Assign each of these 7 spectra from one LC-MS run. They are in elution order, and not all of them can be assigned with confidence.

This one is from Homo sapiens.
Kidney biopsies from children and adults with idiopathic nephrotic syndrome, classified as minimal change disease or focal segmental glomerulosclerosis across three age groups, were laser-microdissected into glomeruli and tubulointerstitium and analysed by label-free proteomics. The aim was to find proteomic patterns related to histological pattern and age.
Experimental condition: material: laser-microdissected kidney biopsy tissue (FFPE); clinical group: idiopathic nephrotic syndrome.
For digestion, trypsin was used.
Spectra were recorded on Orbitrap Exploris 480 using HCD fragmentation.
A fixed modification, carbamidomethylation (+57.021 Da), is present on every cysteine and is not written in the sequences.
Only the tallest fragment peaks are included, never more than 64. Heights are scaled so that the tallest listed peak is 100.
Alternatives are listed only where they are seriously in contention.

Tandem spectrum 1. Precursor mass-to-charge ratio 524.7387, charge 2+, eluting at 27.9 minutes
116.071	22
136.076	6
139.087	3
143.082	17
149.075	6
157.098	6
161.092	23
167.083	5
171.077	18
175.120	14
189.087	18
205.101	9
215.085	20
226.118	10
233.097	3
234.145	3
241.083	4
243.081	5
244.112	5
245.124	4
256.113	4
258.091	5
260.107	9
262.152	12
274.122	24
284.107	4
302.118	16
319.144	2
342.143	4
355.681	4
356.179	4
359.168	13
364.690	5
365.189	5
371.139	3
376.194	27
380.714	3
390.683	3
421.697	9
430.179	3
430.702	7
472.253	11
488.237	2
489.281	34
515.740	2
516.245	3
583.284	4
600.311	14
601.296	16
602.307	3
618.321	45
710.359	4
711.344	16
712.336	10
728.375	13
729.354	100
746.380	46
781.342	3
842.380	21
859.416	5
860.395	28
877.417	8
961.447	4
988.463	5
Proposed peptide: STMQ[Ammonia-loss]ELNSR
Certainty: weak
Other candidates: STMQELN[Ammonia-loss]SR (very weak)
Interpreted peaks (best match):
  161.092 a2
  171.077 b2-H2O
  175.120 y1
  189.087 b2
  205.101 TM-CO internal
  215.085 MQ[Ammonia-loss]-CO internal
  233.097 TM internal
  241.083 Q[Ammonia-loss]E internal
  243.081 MQ[Ammonia-loss] internal
  245.124 y2-NH3
  262.152 y2
  302.118 b3-H2O
  356.179 y6-H2O++
  359.168 y3-NH3
  376.194 y3
  421.697 y7-H2O++
  430.702 y7++
  472.253 y4-NH3
  489.281 y4
  515.740 p-H2O++
  516.245 p-H2O++ isotope
  600.311 y5-H2O
  601.296 y5-NH3
  618.321 y5
  711.344 y6-H2O
  712.336 y6-NH3
  729.354 y6
  842.380 y7-H2O
  860.395 y7
  961.447 y8

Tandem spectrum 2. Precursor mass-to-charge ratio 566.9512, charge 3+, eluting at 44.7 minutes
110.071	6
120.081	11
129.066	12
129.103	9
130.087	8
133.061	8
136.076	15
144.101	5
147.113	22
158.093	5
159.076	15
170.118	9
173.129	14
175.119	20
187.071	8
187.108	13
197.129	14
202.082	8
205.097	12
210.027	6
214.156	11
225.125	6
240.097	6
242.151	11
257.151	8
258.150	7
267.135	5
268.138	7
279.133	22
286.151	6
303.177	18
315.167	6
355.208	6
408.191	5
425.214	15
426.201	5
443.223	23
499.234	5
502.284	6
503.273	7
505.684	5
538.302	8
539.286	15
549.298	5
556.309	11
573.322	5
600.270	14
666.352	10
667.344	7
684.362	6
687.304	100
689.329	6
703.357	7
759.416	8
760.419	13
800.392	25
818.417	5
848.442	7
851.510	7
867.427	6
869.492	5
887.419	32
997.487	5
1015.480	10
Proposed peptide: QISNLQQSISD[Dehydrated]AEQR
Certainty: weak
Other candidates: QISNLQQSISDAE[Dehydrated]QR (very weak)
Interpreted peaks (best match):
  158.093 y1-NH3
  175.119 y1
  202.082 SN internal
  214.156 a2
  225.125 b2-NH3
  242.151 b2
  286.151 y2-NH3
  303.177 y2
  315.167 ISN internal
  425.214 b4-H2O
  426.201 b4-NH3
  443.223 b4
  499.234 y9-H2O++
  538.302 b5-H2O
  539.286 b5-NH3
  556.309 b5
  600.270 y5
  666.352 b6-H2O
  667.344 b6-NH3
  684.362 b6
  687.304 y6
  800.392 y7
  887.419 y8
  1015.480 y9

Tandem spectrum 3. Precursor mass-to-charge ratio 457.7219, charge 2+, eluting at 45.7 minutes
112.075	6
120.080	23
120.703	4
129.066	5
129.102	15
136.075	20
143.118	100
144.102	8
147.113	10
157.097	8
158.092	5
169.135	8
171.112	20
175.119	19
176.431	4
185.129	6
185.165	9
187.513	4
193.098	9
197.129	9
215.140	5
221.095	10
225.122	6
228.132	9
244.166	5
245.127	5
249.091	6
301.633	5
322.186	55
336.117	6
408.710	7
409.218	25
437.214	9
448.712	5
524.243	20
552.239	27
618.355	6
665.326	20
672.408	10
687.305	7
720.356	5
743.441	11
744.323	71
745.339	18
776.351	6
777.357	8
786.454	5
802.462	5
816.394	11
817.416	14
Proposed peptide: GLGYDFSR
Certainty: very strong
Other candidates: none
Interpreted peaks:
  120.080 F immonium
  136.075 Y immonium
  143.118 a2
  158.092 y1-NH3
  171.112 b2
  175.119 y1
  228.132 b3
  245.127 y2-NH3
  336.117 GYD internal
  409.218 y3
  448.712 p-H2O++
  524.243 y4
  687.305 y5
  744.323 y6

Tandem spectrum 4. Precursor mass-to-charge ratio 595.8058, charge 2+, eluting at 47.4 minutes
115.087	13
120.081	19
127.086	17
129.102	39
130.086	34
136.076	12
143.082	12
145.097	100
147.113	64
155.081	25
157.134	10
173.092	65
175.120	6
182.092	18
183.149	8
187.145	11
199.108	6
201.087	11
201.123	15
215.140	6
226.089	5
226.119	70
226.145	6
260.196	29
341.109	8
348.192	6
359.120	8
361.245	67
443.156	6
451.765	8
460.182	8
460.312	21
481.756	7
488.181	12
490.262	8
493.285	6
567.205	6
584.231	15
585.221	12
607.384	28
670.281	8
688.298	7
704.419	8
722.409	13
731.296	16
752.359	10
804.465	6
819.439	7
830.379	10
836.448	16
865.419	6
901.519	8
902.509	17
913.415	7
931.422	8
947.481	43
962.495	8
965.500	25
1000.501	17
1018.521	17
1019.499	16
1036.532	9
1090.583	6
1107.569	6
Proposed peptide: T[Dehydrated]AAENDFVTLK
Certainty: moderate
Other candidates: none
Interpreted peaks:
  115.087 AA-CO internal
  120.081 F immonium
  127.086 a2
  129.102 y1-H2O
  130.086 y1-NH3
  143.082 AA internal
  147.113 y1
  155.081 b2
  173.092 AE-CO internal
  187.145 TL-CO internal
  201.087 AE internal
  201.123 VT internal
  215.140 TL internal
  226.119 b3
  260.196 y2
  341.109 END-H2O internal
  348.192 FVT internal
  359.120 END internal
  361.245 y3
  460.312 y4
  567.205 b6-NH3
  584.231 b6
  607.384 y5
  722.409 y6
  731.296 b7
  836.448 y7
  913.415 b9-H2O
  931.422 b9
  947.481 y8-H2O
  965.500 y8
  1018.521 y9-H2O
  1019.499 y9-NH3
  1036.532 y9
  1107.569 y10

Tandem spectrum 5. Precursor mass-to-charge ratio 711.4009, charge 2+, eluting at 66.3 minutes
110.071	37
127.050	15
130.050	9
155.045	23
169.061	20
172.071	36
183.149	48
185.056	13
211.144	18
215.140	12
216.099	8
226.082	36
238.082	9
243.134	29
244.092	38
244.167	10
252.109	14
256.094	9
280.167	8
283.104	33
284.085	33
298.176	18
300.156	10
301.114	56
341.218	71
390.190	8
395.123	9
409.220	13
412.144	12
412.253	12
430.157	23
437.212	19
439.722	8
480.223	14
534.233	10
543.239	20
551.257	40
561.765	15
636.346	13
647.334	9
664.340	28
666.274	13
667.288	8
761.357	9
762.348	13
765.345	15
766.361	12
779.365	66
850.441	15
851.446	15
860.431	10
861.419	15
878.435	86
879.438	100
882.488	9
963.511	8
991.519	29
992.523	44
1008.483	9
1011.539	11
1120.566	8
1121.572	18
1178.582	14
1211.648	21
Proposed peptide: PLSIEEIEVAPPK
Certainty: very strong
Other candidates: none
Interpreted peaks:
  183.149 a2
  211.144 b2
  244.167 y2
  280.167 b3-H2O
  298.176 b3
  341.218 y3
  412.253 y4
  882.488 y8
  992.523 b9-H2O
  1011.539 y9
  1211.648 y11

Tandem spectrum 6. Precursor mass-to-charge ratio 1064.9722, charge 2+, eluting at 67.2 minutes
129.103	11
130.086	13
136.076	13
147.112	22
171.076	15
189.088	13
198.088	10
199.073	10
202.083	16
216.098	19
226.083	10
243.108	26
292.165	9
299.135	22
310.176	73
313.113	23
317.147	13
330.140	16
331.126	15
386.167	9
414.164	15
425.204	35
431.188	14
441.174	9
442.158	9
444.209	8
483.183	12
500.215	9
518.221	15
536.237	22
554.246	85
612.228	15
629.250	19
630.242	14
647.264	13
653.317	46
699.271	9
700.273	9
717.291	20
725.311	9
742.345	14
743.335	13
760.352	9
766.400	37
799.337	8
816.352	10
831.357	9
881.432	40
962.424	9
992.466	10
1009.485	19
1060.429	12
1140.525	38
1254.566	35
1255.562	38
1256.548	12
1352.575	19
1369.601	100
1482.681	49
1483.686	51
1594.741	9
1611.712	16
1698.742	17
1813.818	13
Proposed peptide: TSQNSELNN[Deamidated]MQDLVEDYK
Certainty: weak
Other candidates: TSQNSELN[Deamidated]NMQDLVEDYK (weak)
Interpreted peaks (best match):
  129.103 y1-H2O
  130.086 y1-NH3
  136.076 Y immonium
  147.112 y1
  171.076 b2-H2O
  189.088 b2
  198.088 SQ-H2O internal
  202.083 NS internal
  216.098 SQ internal
  243.108 QN internal
  292.165 y2-H2O
  299.135 b3-H2O
  310.176 y2
  313.113 NSE-H2O internal
  317.147 b3
  330.140 SQN internal
  331.126 NSE internal
  414.164 b4-NH3
  425.204 y3
  431.188 b4
  444.209 NSEL internal
  500.215 b5-H2O
  518.221 b5
  536.237 y4-H2O
  554.246 y4
  629.250 b6-H2O
  630.242 b6-NH3
  647.264 b6
  653.317 y5
  742.345 b7-H2O
  760.352 b7
  766.400 y6
  881.432 y7
  962.424 y16-NH3++
  992.466 y8-NH3
  1009.485 y8
  1140.525 y9
  1255.562 y10
  1352.575 y11-NH3
  1369.601 y11
  1482.681 y12
  1483.686 y12 isotope
  1611.712 y13
  1698.742 y14

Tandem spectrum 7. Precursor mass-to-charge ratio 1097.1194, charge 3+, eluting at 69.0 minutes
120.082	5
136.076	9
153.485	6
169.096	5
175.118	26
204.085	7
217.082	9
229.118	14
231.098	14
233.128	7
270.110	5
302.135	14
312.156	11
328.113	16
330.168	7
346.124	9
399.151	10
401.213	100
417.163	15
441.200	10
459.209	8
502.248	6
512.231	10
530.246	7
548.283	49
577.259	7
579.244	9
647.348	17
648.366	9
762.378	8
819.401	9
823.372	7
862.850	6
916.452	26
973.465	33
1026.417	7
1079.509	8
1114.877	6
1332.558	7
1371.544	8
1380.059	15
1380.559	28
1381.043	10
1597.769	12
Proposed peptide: DTEAPYCGPSSYNQGQESGAGCGPGDVFPER
Certainty: strong
Other candidates: none
Interpreted peaks:
  120.082 F immonium
  136.076 Y immonium
  169.096 AP internal
  175.118 y1
  217.082 b2
  231.098 TE internal
  270.110 PGD internal
  302.135 TEA internal
  328.113 b3-H2O
  346.124 b3
  399.151 b4-H2O
  401.213 y3
  417.163 b4
  548.283 y4
  647.348 y5
  762.378 y6
  819.401 y7
  916.452 y8
  973.465 y9
  1380.059 y26-NH3++
  1380.559 y26-NH3++ isotope